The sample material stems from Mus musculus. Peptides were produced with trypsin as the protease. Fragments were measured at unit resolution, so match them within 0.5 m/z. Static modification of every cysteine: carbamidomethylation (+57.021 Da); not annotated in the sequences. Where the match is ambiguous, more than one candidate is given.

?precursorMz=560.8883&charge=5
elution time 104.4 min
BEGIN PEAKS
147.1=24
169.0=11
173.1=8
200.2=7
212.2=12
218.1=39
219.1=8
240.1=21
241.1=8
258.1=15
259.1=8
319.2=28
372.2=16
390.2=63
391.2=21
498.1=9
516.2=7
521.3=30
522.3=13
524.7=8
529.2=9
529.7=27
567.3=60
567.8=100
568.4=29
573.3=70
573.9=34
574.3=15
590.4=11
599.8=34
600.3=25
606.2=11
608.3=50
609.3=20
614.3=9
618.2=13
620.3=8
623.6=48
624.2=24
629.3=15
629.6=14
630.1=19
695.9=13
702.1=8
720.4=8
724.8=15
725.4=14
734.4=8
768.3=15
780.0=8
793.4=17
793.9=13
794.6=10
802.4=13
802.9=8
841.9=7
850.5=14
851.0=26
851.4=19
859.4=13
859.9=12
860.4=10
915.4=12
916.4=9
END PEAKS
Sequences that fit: {"EQEELKVRVELLHNPAFCSMATAK": 0.99}
Modified residues: only the fixed ones; Calculated mass: 2799.4048 Da; Matched intensity: 42%; Backbone bonds with an ion: 14 of 23; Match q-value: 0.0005; From protein: Complement C3 (C3, P01027); Location: 856-879; Taxon: Mus musculus; Measured neutral mass: 2799.405 Da; Order not shown by the fragments: E1-Q2, K6-L12, P15-A16
Fragment assignments: 147.1 is y1 | 218.1 is y2 | 319.2 is y3 | 390.2 is y4 | 521.3 is y5 | 608.3 is y6 | 768.3 is y7 | 915.4 is y8 | 258.1 is b2 | 516.2 is b4 | 629.3 is b5 | 734.4 is b12(2+) | 802.4 is b13(2+) | 859.4 is b14(2+) | 573.3 is b14(3+) | 200.2 is y2-H2O | 372.2 is y4-H2O | 240.1 is b2-H2O | 793.4 is b13-H2O(2+) | 850.5 is b14-H2O(2+) | 391.2 is y4 isotope | 522.3 is y5 isotope | 609.3 is y6 isotope | 916.4 is y8 isotope